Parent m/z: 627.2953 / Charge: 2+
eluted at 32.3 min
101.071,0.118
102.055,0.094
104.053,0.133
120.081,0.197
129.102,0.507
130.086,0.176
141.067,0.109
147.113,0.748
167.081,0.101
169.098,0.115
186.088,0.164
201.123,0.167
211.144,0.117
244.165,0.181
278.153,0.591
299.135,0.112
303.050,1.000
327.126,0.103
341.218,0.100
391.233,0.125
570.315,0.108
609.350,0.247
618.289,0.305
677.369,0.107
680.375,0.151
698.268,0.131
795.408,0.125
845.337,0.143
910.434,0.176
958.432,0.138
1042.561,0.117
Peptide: QGSADDAAFIMK, probability 99%
Molecular formula: C53H84N14O19S | Error: +0.2 ppm | Intensity explained: 64% | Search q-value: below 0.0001 | Organism: Caulobacter vibrioides | Precursor neutral mass: 1252.576 Da
Fragment matches: 101.071 -> a1; 104.053 -> imm(M); 120.081 -> imm(F); 129.102 -> y1-18; 130.086 -> y1-17; 147.113 -> y1; 186.088 -> b2; 278.153 -> y2; 327.126 -> b4-17; 391.233 -> y3; 609.350 -> y5; 618.289 -> precursor-18^2; 680.375 -> y6; 698.268 -> b8-18; 795.408 -> y7; 845.337 -> b9-18; 910.434 -> y8; 958.432 -> b10-18

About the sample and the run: Species sampled: Caulobacter vibrioides. Proteolysis was carried out with trypsin. Precursors were fragmented using HCD; instrument: Q Exactive Plus.